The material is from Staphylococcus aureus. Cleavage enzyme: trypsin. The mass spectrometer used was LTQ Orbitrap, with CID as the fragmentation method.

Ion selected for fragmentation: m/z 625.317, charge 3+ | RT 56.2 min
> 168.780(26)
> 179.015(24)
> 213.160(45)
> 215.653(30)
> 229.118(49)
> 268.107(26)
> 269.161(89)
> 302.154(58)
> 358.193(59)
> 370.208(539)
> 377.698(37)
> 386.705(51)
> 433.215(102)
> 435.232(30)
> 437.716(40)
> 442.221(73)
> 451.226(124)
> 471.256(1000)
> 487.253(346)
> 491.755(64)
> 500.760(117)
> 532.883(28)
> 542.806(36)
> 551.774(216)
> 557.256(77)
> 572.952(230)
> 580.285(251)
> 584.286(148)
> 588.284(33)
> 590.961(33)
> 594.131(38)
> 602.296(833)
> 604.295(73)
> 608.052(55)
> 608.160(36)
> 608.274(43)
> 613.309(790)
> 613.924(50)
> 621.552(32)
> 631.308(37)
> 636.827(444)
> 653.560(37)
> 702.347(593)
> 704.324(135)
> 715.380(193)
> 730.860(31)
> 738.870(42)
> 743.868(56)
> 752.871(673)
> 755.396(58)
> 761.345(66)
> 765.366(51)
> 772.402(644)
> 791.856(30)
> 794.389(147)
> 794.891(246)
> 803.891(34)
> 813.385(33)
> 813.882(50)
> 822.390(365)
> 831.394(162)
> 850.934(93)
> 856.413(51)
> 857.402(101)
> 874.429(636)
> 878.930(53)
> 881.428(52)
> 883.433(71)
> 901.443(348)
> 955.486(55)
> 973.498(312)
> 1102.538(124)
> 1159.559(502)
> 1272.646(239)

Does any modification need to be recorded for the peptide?
Nope.

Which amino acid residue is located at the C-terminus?
That is histidine (H).

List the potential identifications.
VLNDDFGLVEGLMTTIH
Assignment confidence: 0.99

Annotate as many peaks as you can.
269.161 = y2 +IH, 370.208 = y3 +T, 471.256 = y4 +T, 602.296 = y5 +M, 715.380 = y6 +L, 358.193 = y6++, 772.402 = y7 +G, 386.705 = y7++, 901.443 = y8 +E, 451.226 = y8++, 500.760 = y9++ +V, 831.394 = y15++, 213.160 = b2 +VL, 557.256 = b5 +NDD, 704.324 = b6 +F, 761.345 = b7 +G, 874.429 = b8 +L, 973.498 = b9 +V, 1102.538 = b10 +E, 1159.559 = b11 +G, 1272.646 = b12 +L, 584.286 = y5-H2O, 377.698 = y7-H2O++, 883.433 = y8-H2O, 491.755 = y9-H2O++, 765.366 = y14-H2O++, 822.390 = y15-H2O++, 878.930 = y16-H2O++, 856.413 = b8-H2O, 857.402 = b8-NH3, 955.486 = b9-H2O, 229.118 = internal VE, 302.154 = internal GLM

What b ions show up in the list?
b2, b5, b6, b7, b8, b9, b10, b11 and b12.

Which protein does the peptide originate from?
Glyceraldehyde-3-phosphate dehydrogenase (gapA, P0A038), residues 162 to 178 (not unique: other genes encoding it, 10).

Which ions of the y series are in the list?
y2, y3, y4, y5, y6, y7, y8, y9 and y15.

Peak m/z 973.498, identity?
The annotation at m/z 973.498 is b9, which stands for the first 9 residues (VLNDDFGLV), charge 1+.